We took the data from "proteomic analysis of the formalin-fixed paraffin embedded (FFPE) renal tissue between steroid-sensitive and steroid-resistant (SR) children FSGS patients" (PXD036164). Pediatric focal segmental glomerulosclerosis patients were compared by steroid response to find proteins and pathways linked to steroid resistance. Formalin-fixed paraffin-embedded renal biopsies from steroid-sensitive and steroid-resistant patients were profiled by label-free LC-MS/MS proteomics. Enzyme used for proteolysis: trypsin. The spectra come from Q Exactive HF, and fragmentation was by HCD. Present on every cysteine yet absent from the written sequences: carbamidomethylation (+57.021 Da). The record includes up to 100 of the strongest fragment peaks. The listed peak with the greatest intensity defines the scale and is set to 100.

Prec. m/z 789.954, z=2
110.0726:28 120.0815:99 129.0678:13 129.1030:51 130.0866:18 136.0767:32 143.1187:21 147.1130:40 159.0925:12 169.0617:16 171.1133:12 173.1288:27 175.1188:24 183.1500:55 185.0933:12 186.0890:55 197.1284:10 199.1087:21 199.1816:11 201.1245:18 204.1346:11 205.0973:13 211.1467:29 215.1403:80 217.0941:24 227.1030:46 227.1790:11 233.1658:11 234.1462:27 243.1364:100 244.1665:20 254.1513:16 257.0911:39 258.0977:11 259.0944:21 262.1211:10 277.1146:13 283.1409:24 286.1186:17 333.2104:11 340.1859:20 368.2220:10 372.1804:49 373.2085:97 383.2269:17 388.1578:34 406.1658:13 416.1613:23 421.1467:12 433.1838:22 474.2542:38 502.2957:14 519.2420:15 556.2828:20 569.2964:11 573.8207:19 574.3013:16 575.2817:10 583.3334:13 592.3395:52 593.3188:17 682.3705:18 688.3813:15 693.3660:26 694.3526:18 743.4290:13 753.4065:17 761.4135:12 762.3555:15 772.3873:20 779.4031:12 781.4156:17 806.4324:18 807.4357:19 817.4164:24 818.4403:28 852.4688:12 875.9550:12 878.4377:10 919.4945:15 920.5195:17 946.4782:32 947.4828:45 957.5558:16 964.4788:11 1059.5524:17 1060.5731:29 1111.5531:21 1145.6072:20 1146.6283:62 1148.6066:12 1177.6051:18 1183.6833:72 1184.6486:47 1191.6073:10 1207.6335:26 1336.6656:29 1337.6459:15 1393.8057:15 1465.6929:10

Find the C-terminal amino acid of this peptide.
Lysine (K)

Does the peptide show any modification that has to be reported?
No modification to report.

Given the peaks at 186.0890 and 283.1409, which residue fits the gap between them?
The residue mass of proline (P) is 97.0528, which matches the gap of 97.0519.

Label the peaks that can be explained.
y1 +K 147.1130, y2 +G 204.1346, y5 +AVQ 502.2957, y7 +QL 743.4290, y9 +TL 957.5558, y11 +PE 1183.6833, y11²⁺ 592.3395, y13 +PL 1393.8057, b2 +GQ 186.0890, b3 +P 283.1409, y1-H2O 129.1030, y1-NH3 130.0866, y11-H2O²⁺ 583.3334, b2-NH3 169.0617, b8-H2O 818.4403, b9-NH3 947.4828, b10-NH3 1060.5731

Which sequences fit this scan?
GQPLPETLQLAVQGK
Assignment confidence: confident, 99%
Alternatives: none
Likely co-fragmented peptide: IEEFLEETLTPEK, charge 2, m/z 789.41; its peaks: b2 243.1364, y3 373.2085, y4 474.2542, b4 519.2420, y8 946.4782, y9 1059.5524